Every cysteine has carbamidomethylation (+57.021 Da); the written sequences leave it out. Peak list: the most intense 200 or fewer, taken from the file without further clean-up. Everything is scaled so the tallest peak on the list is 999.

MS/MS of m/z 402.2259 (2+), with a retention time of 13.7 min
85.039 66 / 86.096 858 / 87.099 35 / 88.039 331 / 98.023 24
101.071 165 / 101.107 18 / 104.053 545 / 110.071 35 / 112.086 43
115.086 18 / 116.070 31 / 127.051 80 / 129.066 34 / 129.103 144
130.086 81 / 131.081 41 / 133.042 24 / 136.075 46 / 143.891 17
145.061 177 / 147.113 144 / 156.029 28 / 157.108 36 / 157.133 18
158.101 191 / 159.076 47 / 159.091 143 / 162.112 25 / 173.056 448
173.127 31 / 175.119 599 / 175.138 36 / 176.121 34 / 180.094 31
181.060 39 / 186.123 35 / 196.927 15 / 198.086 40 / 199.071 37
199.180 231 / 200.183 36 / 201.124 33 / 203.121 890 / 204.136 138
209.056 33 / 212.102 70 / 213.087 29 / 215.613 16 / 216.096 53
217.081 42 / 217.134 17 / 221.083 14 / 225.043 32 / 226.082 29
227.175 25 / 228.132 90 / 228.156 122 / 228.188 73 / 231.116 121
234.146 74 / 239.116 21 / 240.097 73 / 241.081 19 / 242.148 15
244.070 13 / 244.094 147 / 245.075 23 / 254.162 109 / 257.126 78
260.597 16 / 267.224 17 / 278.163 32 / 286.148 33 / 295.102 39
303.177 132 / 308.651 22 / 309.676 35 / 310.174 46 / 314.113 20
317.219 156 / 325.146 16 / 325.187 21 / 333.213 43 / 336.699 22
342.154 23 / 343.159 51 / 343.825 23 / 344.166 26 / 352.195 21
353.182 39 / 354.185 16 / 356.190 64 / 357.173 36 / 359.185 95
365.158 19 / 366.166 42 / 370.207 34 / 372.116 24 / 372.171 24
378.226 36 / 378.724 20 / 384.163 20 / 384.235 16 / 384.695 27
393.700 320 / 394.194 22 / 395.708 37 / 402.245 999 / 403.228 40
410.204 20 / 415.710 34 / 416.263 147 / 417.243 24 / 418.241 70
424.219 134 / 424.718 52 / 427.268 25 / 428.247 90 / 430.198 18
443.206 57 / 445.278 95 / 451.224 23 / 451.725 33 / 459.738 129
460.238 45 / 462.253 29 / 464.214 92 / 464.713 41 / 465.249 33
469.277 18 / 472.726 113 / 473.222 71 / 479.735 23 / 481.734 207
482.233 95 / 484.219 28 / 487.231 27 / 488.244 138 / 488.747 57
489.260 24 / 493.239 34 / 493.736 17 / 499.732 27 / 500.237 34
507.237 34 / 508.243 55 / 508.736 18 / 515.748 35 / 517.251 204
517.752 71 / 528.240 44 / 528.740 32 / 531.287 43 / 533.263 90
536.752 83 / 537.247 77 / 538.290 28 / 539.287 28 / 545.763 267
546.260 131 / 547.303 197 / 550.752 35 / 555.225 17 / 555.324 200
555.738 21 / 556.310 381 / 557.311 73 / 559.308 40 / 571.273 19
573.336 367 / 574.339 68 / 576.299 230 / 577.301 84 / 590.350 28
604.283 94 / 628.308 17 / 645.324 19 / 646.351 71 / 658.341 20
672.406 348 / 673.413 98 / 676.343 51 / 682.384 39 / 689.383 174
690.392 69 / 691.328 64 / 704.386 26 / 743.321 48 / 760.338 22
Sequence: MVQQLGK
Probability: 0.99
Mods: none
Molecular formula: C34H62N10O10S
Precursor mass error: +0.2 ppm
Intensity explained: 31%
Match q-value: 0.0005
Protein: Multidrug resistance-associated protein 4 (ABCC4, F6S0U9)
Residues: 1301-1307
Observed mass: 802.437 Da
Assigned peaks: 86.096 is L/I immonium, 87.099 is L/I immonium M+1, 101.071 is Q immonium, 101.107 is K immonium, 104.053 is M immonium, 129.103 is y1-H2O, 130.086 is y1-NH3, 147.113 is y1, 186.123 is y2-H2O, 203.121 is a2, 204.136 is y2, 231.116 is b2, 317.219 is y3, 356.190 is internal VQQ, 370.207 is internal QQL, 427.268 is y4-H2O, 428.247 is y4-NH3, 445.278 is y4, 469.277 is internal VQQL, 487.231 is b4, 556.310 is y5-NH3, 557.311 is y5-NH3 M+1, 573.336 is y5, 574.339 is y5 M+1, 672.406 is y6, 673.413 is y6 M+1

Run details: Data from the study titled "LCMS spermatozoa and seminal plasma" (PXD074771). Material from Equus caballus was analysed. Paired proteomic comparison of seminal plasma and spermatozoa fractions obtained from the same ejaculates of adult stallions. The aim is to compare abundance-based functional specialization between the two semen compartments. Recorded for this sample: material: seminal plasma. Proteins were cut into peptides with trypsin. The peptide ions were fragmented by HCD; the mass spectrometer was Q Exactive HF.